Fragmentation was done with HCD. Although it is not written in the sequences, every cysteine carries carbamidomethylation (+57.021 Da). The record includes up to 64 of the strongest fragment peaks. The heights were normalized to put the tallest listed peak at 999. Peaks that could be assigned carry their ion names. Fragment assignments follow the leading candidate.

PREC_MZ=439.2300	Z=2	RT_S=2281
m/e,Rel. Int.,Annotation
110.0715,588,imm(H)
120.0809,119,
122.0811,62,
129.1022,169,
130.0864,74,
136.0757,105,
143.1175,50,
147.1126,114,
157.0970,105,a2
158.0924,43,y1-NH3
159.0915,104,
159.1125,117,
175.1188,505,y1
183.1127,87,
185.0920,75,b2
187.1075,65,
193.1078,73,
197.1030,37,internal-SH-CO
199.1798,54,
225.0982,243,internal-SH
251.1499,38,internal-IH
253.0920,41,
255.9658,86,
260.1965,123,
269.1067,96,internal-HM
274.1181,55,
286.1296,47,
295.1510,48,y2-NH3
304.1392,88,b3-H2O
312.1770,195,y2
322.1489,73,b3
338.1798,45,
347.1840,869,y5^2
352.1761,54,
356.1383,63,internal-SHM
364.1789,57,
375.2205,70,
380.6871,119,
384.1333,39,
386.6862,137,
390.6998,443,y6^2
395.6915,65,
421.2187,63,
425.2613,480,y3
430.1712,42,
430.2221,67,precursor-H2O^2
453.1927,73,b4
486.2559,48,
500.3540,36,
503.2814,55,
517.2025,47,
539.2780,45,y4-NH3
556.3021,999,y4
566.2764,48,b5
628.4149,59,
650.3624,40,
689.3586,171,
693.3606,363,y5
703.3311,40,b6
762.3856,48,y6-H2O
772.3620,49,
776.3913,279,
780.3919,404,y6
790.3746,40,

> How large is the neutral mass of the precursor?
Mass (neutral) 876.445 Da, computed as (m/z − 1.00728) × 2.

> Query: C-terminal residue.
R (arginine).

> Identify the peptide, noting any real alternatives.
PSHMIHR
Confidence in the match: 0.90

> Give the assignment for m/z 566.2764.
For m/z 566.2764, the assignment is b5: the first 5 residues (PSHMI), charge 1+.

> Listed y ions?
y1, y2, y3, y4, y5 and y6.